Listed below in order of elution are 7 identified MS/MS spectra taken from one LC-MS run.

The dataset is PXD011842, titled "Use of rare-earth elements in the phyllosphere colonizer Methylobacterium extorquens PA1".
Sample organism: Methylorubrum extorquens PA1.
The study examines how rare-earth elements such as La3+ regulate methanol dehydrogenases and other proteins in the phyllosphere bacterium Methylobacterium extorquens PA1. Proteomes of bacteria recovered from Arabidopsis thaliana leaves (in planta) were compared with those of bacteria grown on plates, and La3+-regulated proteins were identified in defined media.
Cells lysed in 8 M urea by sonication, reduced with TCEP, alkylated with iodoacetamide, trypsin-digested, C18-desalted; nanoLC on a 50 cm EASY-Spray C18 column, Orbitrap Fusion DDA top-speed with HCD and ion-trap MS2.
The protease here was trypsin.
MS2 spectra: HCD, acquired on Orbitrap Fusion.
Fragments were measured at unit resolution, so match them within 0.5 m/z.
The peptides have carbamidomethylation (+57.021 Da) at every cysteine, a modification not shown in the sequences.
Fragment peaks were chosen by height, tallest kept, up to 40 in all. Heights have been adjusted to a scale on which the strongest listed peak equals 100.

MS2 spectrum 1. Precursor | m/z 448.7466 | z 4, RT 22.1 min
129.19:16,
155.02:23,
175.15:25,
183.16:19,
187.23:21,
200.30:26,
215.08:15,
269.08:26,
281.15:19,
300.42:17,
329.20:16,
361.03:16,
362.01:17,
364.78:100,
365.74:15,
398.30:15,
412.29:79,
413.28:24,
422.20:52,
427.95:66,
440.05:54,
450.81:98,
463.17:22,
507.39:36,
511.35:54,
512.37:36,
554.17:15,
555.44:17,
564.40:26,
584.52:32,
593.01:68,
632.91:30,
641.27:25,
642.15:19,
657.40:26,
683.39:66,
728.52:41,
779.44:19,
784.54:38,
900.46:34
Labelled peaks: y1+ = 175.15; y3+ = 463.17; y5+ = 657.40; y5++ = 329.20; y6+ = 728.52; y6++ = 364.78; y8+ = 900.46; y8++ = 450.81; y9++ = 507.39; y10++ = 564.40; y11++ = 593.01; y12++ = 641.27; y12+++ = 427.95; b2+ = 200.30; b4+ = 412.29; b5+ = 511.35; b8+ = 779.44; b2-NH3+ = 183.16; b3-H2O+ = 281.15; y10-H2O++ or y16+++ = 555.44; b4+ isotope = 413.28
Top candidate: KAVLVPGNIGDAGHCKR
Confidence in the match: 99%

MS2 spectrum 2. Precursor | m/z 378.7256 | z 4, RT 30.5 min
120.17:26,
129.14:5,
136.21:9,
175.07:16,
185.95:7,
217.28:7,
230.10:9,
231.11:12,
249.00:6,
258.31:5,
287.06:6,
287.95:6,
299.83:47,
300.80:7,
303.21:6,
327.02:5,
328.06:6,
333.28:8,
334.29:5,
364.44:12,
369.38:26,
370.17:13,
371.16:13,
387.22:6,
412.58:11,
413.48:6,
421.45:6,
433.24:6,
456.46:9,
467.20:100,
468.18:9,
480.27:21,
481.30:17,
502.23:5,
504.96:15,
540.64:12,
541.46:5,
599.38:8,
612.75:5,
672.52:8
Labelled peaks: y1+ = 175.07; y5++ = 299.83; y6++ = 364.44; y8++ = 456.46; y9++ = 504.96; y10++ = 540.64; y12+++ = 467.20; b3+ = 433.24; b3++ = 217.28; b6+ = 672.52; y11+++ or y7-NH3++ = 412.58; imm Y = 136.21
Top candidate: LYRAPALEARPVR
Confidence in the match: 99%

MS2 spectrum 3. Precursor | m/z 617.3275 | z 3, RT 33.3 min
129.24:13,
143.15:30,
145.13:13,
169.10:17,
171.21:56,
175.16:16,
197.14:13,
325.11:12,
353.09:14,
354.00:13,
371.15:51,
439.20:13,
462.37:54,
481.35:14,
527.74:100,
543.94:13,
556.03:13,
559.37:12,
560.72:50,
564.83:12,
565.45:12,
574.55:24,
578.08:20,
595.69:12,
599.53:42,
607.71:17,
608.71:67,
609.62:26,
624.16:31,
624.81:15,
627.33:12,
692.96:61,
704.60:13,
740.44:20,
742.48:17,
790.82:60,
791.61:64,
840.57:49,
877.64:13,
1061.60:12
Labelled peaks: y1+ = 175.16; y5+ = 627.33; y6+ = 740.44; y7+ = 877.64; y7++ = 439.20; y9+ = 1061.60; y10++ = 595.69; y11++ = 624.16; y12++ = 692.96; y12+++ = 462.37; y13++ = 742.48; y14++ = 790.82; y14+++ = 527.74; y15++ = 840.57; y15+++ = 560.72; b2+ = 171.21; b11++ = 556.03; b16+++ = 559.37; a2+ = 143.15; b11+++ or y6++ = 371.15
Top candidate: AVVPVHGEALHLDEHAR
Confidence in the match: 99%

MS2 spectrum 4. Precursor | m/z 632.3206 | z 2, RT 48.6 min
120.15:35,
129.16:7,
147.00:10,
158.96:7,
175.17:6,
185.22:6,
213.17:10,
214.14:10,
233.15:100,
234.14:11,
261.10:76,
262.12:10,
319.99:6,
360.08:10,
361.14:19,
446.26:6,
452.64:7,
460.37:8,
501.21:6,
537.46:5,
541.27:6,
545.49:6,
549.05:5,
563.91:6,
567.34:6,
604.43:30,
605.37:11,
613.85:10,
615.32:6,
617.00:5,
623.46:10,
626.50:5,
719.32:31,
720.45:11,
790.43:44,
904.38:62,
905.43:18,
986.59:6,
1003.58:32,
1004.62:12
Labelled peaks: y1+ = 175.17; y3+ = 361.14; y4+ = 460.37; y6+ = 604.43; y7+ = 719.32; y8+ = 790.43; y9+ = 904.38; y9++ = 452.64; y10+ = 1003.58; b2+ = 261.10; b3+ = 360.08; b5+ = 545.49; y10-NH3+ = 986.59; a2+ = 233.15; a4+ = 446.26; precursor-H2O++ = 623.46; y6+ isotope = 605.37; y7+ isotope = 720.45; y9+ isotope = 905.43; y10+ isotope = 1004.62
Top candidate: FLVNADGSVGER
Confidence in the match: 99%

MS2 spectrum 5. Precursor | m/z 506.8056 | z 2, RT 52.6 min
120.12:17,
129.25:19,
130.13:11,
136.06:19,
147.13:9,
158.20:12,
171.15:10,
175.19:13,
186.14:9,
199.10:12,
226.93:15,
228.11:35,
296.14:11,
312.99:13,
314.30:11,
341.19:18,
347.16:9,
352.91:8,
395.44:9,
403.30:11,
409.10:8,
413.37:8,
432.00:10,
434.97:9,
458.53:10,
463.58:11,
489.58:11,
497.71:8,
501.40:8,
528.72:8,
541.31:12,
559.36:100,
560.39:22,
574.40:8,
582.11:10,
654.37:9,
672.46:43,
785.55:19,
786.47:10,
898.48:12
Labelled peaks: y1+ = 147.13; y3+ = 347.16; y5+ = 559.36; y6+ = 672.46; y7+ = 785.55; y8+ = 898.48; b3+ = 228.11; b4+ = 341.19; y5-H2O+ = 541.31; y6-H2O+ = 654.37; precursor-H2O++ = 497.71; y5+ isotope = 560.39; y7+ isotope = 786.47
Top candidate: GGIIIPDTVK
Confidence in the match: 99%

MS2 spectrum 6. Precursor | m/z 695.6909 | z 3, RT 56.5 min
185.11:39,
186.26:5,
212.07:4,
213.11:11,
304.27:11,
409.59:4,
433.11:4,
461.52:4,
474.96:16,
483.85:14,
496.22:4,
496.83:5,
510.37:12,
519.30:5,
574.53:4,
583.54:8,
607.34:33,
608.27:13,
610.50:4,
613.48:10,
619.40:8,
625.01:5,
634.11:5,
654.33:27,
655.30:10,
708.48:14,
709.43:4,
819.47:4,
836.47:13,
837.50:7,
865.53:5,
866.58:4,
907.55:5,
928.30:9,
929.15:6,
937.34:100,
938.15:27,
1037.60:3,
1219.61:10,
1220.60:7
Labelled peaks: y4+ = 510.37; y5+ = 607.34; y6+ = 708.48; y7+ = 836.47; y8+ = 907.55; y11+ = 1219.61; y17++ = 937.34; b2+ = 213.11; y7-NH3+ = 819.47; y17-H2O++ = 928.30; a2+ = 185.11; y2-H2O+ or y5++ = 304.27; y17-H2O+++ or y17-NH3+++ = 619.40; y5+ isotope = 608.27; y6+ isotope = 709.43; y7+ isotope = 837.50; y11+ isotope = 1220.60
Top candidate: VIPGDRLDPNTAQTPGMFR
Confidence in the match: 90%

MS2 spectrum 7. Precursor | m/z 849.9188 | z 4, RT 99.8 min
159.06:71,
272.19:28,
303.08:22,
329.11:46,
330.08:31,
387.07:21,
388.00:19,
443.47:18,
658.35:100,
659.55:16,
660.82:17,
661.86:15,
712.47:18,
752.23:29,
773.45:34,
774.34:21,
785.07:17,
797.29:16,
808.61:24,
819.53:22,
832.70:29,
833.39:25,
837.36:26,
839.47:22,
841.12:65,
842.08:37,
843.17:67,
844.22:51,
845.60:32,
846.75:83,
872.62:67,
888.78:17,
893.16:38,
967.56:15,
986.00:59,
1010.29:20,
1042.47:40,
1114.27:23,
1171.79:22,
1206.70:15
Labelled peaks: y7+ = 773.45; y8+ = 872.62; y10+ = 1171.79; y22+++ = 837.36; y26+++ = 986.00; b3+ = 329.11; b21++ = 1206.70; y9-H2O+ = 967.56; y6+ or b6+ = 658.35; precursor-H2O++++ = 845.60; imm W = 159.06; y7+ isotope = 774.34
Top candidate: AAWLSEETSDDPVRLGHDFVWIVDPIDGTR
Confidence in the match: 90%